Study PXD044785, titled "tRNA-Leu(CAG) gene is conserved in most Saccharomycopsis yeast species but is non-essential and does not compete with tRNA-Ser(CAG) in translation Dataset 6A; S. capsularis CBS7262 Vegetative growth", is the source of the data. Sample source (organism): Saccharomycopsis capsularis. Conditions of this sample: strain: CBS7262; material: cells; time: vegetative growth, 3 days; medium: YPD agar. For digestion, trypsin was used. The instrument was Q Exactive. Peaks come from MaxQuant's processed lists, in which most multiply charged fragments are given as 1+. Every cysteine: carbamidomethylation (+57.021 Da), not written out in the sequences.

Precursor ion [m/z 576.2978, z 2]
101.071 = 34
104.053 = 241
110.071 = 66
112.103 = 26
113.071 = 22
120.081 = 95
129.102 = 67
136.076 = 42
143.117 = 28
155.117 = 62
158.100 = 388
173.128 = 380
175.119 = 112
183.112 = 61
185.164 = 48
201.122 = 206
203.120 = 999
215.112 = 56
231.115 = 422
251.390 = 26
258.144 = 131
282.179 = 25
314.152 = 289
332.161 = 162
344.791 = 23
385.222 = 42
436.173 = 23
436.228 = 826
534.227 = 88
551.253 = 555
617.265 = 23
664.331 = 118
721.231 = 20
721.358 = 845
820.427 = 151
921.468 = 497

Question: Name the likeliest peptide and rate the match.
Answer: MVTVGIN[Deamidated]GFGR (99%)

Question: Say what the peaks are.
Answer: 104.053 [immonium M] | 120.081 [immonium F] | 173.128 [internal-VT-CO] | 175.119 [y1] | 183.112 [internal-VT-H2O] | 201.122 [internal-VT] | 203.120 [a2] | 215.112 [y2-NH3] | 231.115 [b2] | 258.144 [internal-TVG] | 314.152 [b3-H2O] | 332.161 [b3] | 436.228 [y4] | 534.227 [y5-NH3] | 551.253 [y5] | 664.331 [y6] | 721.358 [y7] | 820.427 [y8] | 921.468 [y9]

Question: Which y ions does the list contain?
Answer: y1, y4, y5, y6, y7, y8 and y9.

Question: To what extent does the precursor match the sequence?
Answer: Taking 576.2975 as the calculated m/z, the error equals +0.5 ppm.

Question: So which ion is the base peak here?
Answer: m/z 203.120 is identified as a2, representing the first 2 residues (MV), charge 1+, minus CO.

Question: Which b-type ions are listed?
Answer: b2 and b3.